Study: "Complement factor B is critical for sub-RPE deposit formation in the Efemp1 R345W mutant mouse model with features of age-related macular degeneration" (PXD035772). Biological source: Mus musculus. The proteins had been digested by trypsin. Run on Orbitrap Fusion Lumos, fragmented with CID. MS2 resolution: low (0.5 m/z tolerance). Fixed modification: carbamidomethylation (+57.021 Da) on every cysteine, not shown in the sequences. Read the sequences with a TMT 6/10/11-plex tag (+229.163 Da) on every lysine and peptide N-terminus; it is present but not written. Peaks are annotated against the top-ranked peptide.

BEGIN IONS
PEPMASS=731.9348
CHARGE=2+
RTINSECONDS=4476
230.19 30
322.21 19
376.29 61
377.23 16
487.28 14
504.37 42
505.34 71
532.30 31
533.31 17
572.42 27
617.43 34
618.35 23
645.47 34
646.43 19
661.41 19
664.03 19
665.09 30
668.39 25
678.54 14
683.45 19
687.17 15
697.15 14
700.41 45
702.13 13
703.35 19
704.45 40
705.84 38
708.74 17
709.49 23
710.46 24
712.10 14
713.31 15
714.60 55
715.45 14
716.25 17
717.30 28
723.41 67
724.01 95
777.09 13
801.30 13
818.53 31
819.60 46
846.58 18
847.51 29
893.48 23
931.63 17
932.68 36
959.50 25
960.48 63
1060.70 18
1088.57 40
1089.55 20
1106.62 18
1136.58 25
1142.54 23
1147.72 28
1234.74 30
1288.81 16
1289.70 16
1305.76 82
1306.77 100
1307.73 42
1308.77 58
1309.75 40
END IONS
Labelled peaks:
376.29: y1 or a2
487.28: y2-NH3
504.37: y2 or a3
532.30: b3
617.43: y3
645.47: b4
646.43: b4 13C
723.41: prec-H2O++
818.53: y5
846.58: b6
931.63: y6
959.50: b7
Possible peptides:
1) SSQLSNLQK [98%]
PTMs: only the fixed ones
Chemical formula: C57[13C]8H113N15[15N]2O20
Matched intensity: 20%
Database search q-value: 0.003
Taxon: Mus musculus
Neutral mass: 1461.855 Da
Cleavage: one end was not made by the enzyme